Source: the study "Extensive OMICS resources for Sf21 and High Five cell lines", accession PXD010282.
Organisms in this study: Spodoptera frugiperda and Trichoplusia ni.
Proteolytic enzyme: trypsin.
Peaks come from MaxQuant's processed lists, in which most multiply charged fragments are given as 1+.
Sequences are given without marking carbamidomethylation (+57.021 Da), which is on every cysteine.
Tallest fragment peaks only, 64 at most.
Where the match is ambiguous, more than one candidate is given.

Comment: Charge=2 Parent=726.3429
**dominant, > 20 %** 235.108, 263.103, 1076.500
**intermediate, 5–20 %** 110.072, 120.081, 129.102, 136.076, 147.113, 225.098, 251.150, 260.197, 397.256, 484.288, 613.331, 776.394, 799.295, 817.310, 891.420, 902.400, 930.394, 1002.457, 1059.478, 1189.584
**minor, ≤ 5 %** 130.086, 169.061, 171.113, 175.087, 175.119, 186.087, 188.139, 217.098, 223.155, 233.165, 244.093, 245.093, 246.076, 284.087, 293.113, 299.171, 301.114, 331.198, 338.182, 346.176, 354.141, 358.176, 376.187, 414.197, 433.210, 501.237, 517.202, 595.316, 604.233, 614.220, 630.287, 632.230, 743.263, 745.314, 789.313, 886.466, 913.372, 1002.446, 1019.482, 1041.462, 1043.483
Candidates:
1. DFLGQDYESHIK (confidence 0.99)
Elemental formula: C65H94N16O22
Monoisotopic mass: 1450.6729 Da
Error: -1.1 ppm
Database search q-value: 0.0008
Precursor neutral mass: 1450.671 Da
Marked peaks: 235.108: a2 | 263.103: b2 | 1076.500: y9 | 891.420: y7 | 120.081: Imm-F | 484.288: y4 | 776.394: y6 | 397.256: y3 | 136.076: Imm-Y | 147.113: y1 | 110.072: Imm-H | 251.150: int. HI | 260.197: y2 | 613.331: y5 | 225.098: int. SH | 1189.584: y10 | 1059.478: y9-17 | 129.102: y1-18 | 1002.457: y8-17 | 376.187: b3 | 130.086: y1-17 | 338.182: int. SHI | 186.087: int. GQ | 223.155: int. HI-28 | 301.114: int. GQD | 1019.482: y8 | 171.113: int. LG | 354.141: int. ESH | 299.171: int. LGQ | 517.202: int. YESH | 414.197: int. LGQD | 244.093: int. QD | 433.210: b4 | 293.113: int. YE | 595.316: y5-18 | 358.176: b3-18 | 501.237: y8-18^2 | 245.093: b2-18